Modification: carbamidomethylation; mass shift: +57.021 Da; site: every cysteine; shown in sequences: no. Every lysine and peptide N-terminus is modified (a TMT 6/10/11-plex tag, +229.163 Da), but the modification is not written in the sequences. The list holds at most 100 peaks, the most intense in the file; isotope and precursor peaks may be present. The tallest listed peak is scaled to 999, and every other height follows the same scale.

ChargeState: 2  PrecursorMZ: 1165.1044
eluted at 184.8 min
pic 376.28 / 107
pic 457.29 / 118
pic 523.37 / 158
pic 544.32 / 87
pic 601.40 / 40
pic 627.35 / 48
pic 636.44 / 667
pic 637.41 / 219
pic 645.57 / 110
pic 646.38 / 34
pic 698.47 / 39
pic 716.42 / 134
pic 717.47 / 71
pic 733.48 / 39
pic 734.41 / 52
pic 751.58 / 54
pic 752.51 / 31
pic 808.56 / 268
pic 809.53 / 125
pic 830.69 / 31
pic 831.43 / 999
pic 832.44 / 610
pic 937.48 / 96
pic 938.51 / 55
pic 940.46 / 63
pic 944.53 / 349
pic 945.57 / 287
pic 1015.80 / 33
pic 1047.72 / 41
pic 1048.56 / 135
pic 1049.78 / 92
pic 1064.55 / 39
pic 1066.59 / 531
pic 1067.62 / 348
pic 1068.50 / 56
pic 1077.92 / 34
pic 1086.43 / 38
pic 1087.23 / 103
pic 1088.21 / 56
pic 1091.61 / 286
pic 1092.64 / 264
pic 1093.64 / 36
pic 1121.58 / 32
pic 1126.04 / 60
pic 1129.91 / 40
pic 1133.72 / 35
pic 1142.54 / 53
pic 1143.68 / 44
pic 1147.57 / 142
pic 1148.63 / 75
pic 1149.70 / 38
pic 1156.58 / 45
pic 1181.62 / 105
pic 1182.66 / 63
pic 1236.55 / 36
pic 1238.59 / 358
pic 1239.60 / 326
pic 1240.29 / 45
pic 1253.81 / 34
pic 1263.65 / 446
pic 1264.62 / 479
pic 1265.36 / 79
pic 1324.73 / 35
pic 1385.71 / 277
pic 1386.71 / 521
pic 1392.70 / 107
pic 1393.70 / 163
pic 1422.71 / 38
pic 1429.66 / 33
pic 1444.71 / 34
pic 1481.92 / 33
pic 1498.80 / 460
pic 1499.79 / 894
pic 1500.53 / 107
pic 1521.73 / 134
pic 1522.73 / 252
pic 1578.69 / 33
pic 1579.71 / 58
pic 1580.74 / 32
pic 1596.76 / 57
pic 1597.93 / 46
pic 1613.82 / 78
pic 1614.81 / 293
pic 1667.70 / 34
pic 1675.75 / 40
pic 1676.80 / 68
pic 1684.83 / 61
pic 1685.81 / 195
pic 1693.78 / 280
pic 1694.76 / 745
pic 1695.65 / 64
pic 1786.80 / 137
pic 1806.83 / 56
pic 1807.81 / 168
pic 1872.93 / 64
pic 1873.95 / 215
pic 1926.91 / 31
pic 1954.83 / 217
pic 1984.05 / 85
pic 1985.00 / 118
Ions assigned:
376.28: y1 +K
523.37: y2 +F
636.44: y3 +L
751.58: y4 +D
808.56: y5 +G
937.48: y6 +E
1066.59: y7 +E
1181.62: y8 +D
1238.59: y9 +G
1385.71: y10 +F
1498.80: y11 +I
1613.82: y12 +D
1684.83: y13 +A
1872.93: y15 +ST
457.29: b2 +VQ
544.32: b3 +S
645.57: b4 +T
716.42: b5 +A
831.43: b6 +D
944.53: b7 +I
1091.61: b8 +F
1148.63: b9 +G
1263.65: b10 +D
1392.70: b11 +E
1521.73: b12 +E
1578.69: b13 +G
1693.78: b14 +D
1806.83: b15 +L
733.48: y4-H2O
734.41: y4-NH3
1048.56: y7-H2O
1596.76: y12-NH3
627.35: b4-H2O
698.47: b5-H2O
1675.75: b14-H2O
1676.80: b14-NH3
637.41: y3+i
646.38: b4+i
717.47: b5+i
752.51: y4+i
809.53: y5+i
832.44: b6+i
938.51: y6+i
1067.62: y7+i
1149.70: b9+i
1182.66: y8+i
1239.60: y9+i
1597.93: y12-NH3+i
ID: VQSTADIFGDEEGDLFK
P(correct): 0.99
Next best: none found
Mods: only the fixed ones | Chemical formula: C98[13C]8H163N21[15N]2O35 | Calculated mass: 2328.1891 Da | Explained intensity: 57% | Neutral mass: 2328.194 Da

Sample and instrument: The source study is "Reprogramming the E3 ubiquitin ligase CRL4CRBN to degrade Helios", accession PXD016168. Species of origin: Homo sapiens. Sample details: run type: fraction series; strain: Jurkat; material: cells; health: T-cell acute lymphoblastic leukemia cell line; time: 4 hours; tmt channels: vehicle (DMSO) x3, ALV1 1 µM, ALV2 1 µM; fraction: 7. Digestion was done with trypsin. The instrument in this experiment was Orbitrap Fusion Lumos; ions were fragmented by CID. Fragment tolerance: 0.5 m/z.